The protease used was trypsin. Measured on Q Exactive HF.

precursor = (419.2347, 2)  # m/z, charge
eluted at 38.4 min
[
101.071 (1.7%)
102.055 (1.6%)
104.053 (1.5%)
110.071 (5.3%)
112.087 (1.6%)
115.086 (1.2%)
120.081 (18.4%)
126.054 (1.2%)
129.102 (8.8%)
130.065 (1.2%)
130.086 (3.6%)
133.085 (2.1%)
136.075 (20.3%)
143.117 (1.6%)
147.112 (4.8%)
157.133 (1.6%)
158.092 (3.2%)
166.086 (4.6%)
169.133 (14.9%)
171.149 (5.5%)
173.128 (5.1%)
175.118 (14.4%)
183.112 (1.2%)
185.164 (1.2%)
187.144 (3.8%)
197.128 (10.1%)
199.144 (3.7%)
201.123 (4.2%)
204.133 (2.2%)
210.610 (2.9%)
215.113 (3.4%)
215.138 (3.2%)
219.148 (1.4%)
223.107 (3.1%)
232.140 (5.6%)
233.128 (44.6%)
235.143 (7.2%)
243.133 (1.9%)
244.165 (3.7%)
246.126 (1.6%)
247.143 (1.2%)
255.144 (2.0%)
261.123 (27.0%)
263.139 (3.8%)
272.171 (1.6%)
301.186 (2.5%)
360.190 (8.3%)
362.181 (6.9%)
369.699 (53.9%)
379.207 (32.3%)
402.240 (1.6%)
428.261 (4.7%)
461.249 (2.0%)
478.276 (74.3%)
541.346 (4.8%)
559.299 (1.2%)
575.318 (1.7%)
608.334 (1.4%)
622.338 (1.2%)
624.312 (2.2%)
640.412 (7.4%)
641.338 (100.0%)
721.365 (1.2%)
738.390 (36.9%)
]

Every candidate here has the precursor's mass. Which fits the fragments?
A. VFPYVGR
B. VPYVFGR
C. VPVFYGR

Option: B; peptide: VPYVFGR. b and y ions matched to peaks: 5 for A, 9 for B and 6 for C.

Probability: 99%
Labelled peaks:
ion	m/z
immonium R-NH3	112.087
immonium F	120.081
immonium Y	136.075
y1-NH3	158.092
a2	169.133
y1	175.118
b2	197.128
y2-NH3	215.113
VF-CO internal	219.148
y2	232.140
PY-CO internal	233.128
YV-CO internal	235.143
VF internal	247.143
PY internal	261.123
YV internal	263.139
b3	360.190
y3-NH3	362.181
y6++	369.699
y3	379.207
y4-NH3	461.249
y4	478.276
y5-NH3	624.312
y5	641.338
y6-NH3	721.365
y6	738.390